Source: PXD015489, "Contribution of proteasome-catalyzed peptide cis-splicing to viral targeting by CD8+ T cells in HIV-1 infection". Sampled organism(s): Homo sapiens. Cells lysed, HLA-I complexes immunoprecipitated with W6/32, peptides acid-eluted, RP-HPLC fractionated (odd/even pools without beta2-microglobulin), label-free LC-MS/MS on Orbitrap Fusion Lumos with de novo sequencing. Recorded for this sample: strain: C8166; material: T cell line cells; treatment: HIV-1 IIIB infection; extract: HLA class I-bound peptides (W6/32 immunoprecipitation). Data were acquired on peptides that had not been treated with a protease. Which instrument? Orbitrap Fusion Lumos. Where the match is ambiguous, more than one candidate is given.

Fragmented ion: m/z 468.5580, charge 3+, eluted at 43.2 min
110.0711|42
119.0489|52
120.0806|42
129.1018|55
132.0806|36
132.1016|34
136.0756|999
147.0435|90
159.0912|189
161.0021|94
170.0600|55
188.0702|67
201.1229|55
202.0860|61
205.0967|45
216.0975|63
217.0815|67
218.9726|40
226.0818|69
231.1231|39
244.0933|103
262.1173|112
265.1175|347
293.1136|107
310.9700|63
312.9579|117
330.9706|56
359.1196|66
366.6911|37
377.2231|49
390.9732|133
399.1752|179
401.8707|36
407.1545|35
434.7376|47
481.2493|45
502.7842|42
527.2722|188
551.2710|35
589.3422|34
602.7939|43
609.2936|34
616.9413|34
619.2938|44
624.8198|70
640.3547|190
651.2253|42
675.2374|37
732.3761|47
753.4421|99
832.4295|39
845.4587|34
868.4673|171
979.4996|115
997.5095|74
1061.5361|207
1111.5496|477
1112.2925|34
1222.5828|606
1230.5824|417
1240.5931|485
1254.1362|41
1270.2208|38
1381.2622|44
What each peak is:
immonium H: 110.0711
immonium Y: 136.0756
immonium W: 159.0912
y1: 205.0967
internal EN-28: 216.0975
internal EN-18: 226.0818
internal EN: 244.0933
y2: 262.1173
a2: 265.1175
b2: 293.1136
internal NED: 359.1196
y6^2+: 377.2231
y3: 399.1752
b3: 407.1545
y7^2+: 434.7376
y4: 527.2722
y5: 640.3547
b5: 651.2253
y6: 753.4421
y7: 868.4673
y8-18: 979.4996
y8: 997.5095
y9: 1111.5496
y10-18: 1222.5828
y10: 1240.5931
What it could be:
* YENEDLIKHGW | 99%
PTMs: none
Calculated monoisotopic mass: 1402.6517 Da
Precursor mass error: +0.3 ppm
Backbone bonds with an ion: 10 of 10
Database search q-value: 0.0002
Precursor neutral mass: 1402.652 Da